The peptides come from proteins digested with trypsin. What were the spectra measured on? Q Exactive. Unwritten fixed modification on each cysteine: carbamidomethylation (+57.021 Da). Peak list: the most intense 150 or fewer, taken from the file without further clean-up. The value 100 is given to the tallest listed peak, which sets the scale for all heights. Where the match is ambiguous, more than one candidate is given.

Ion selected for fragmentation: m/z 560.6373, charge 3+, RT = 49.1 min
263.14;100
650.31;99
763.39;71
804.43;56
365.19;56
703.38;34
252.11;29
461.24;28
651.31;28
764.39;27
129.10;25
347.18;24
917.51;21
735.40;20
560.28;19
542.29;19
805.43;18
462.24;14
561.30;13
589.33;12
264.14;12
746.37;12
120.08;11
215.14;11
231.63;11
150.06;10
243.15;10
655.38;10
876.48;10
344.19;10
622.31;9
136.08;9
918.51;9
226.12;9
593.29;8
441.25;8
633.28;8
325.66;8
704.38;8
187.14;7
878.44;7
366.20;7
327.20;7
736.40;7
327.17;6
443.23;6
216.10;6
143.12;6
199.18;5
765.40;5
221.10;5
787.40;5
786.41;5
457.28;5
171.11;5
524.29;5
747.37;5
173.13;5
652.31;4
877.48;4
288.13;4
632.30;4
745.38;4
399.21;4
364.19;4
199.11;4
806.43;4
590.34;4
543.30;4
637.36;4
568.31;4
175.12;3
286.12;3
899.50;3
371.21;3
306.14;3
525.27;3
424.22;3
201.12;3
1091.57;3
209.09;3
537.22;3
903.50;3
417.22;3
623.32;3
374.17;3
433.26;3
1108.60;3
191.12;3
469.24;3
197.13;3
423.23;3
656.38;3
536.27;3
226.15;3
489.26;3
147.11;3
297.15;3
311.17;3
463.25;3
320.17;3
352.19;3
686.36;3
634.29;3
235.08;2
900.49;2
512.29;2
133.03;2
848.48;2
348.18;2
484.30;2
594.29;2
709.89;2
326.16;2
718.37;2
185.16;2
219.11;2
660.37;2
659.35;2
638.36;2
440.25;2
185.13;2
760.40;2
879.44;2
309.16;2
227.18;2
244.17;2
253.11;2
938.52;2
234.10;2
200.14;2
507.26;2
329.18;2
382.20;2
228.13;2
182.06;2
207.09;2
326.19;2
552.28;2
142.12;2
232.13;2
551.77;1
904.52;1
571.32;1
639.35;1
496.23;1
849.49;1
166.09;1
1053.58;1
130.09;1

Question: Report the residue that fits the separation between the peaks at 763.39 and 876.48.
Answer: Observed 113.09, residue mass 113.08, matched to leucine or isoleucine (L/I).

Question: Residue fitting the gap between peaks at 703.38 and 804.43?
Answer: A residue mass of 101.05, that of threonine (T), matches the observed gap of 101.05.

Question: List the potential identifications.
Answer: HNLPMGIITNKPTPF
Chance of being right: 99%

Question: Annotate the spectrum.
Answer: [(166.09, "y1"), (263.14, "y2"), (364.19, "y3"), (461.24, "y4"), (589.33, "y5"), (703.38, "y6"), (352.19, "y6²⁺"), (804.43, "y7"), (917.51, "y8"), (252.11, "b2"), (365.19, "b3"), (231.63, "b4²⁺"), (593.29, "b5"), (297.15, "b5²⁺"), (650.31, "b6"), (325.66, "b6²⁺"), (763.39, "b7"), (382.20, "b7²⁺"), (876.48, "b8"), (489.26, "b9²⁺"), (1091.57, "b10"), (443.23, "y4-H2O"), (571.32, "y5-H2O"), (786.41, "y7-H2O"), (787.40, "y7-NH3"), (899.50, "y8-H2O"), (900.49, "y8-NH3"), (234.10, "b2-H2O"), (235.08, "b2-NH3"), (347.18, "b3-H2O"), (632.30, "b6-H2O"), (633.28, "b6-NH3"), (745.38, "b7-H2O"), (746.37, "b7-NH3"), (622.31, "a6"), (735.40, "a7"), (848.48, "a8"), (143.12, "int GI-CO"), (171.11, "int GI"), (187.14, "int IT-CO"), (197.13, "int IT-H2O"), (199.11, "int PT"), (199.18, "int II-CO"), (200.14, "int NL-CO"), (215.14, "int IT"), (216.10, "int TN"), (226.15, "int KP"), (227.18, "int II"), (228.13, "int NL"), (243.15, "int NK"), (286.12, "int PMG"), (311.17, "int ITN-H2O"), (326.19, "int TNK-H2O"), (327.20, "int KPT"), (329.18, "int ITN"), (344.19, "int TNK"), (399.21, "int LPMG"), (441.25, "int TNKP"), (457.28, "int ITNK"), (512.29, "int PMGII"), (120.08, "immonium F"), (232.13, "b4²⁺ M+1"), (253.11, "b2 M+1"), (264.14, "y2 M+1"), (326.16, "b6²⁺ M+1"), (348.18, "b3-H2O M+1"), (366.20, "b3 M+1"), (462.24, "y4 M+1"), (463.25, "y4 M+2"), (590.34, "y5 M+1"), (594.29, "b5 M+1"), (623.32, "a6 M+1"), (634.29, "b6-NH3 M+1"), (651.31, "b6 M+1"), (652.31, "b6 M+2"), (704.38, "y6 M+1"), (736.40, "a7 M+1"), (747.37, "b7-NH3 M+1"), (764.39, "b7 M+1"), (765.40, "b7 M+2"), (805.43, "y7 M+1"), (806.43, "y7 M+2"), (849.49, "a8 M+1"), (877.48, "b8 M+1"), (918.51, "y8 M+1")]

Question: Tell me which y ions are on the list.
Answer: y1, y2, y3, y4, y5, y6, y7 and y8.

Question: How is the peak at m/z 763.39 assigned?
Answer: The ion b7 gives the peak at m/z 763.39; it corresponds to the first 7 residues (HNLPMGI), charge 1+.

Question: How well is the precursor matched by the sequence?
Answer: With a calculated m/z of 560.6361, the error comes to +2.1 ppm.